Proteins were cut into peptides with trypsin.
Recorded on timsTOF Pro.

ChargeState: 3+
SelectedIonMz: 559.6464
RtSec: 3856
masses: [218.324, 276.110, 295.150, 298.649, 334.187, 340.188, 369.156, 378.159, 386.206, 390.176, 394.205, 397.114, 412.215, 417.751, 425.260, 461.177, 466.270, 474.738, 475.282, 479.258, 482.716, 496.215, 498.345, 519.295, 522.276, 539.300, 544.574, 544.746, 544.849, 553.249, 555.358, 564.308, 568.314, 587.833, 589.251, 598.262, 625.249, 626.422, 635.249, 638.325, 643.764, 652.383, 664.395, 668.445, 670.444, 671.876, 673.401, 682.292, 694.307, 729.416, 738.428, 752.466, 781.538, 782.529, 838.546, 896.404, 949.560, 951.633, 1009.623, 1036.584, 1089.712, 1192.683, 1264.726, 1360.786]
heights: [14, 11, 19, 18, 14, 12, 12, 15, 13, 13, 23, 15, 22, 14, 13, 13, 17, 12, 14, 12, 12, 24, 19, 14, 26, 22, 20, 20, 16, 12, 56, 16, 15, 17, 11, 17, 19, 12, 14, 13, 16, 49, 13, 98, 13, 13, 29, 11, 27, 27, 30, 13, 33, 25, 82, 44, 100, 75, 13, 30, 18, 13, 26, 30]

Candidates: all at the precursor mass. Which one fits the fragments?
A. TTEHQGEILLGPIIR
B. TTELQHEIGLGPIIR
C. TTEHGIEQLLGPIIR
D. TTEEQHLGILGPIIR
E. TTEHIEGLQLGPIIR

Chosen: D (TTEEQHLGILGPIIR).

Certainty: 0.99
Peak identities:
- y4, 498.35
- y10^2+, 544.85
- y5, 555.36
- b5, 589.25
- y12-H2O^2+, 664.40
- y6, 668.45
- y12^2+, 673.40
- y13-NH3^2+, 729.42
- y7, 781.54
- y8, 838.55
- b8, 896.40
- y9, 951.63
Probable second peptide in the scan: VFAPAGVSPTVLNLHR, 3+, precursor 559.98. Ions: y3 425.26, y4 539.30, y5 652.38, y8 949.56, y9 1036.58, y11 1192.68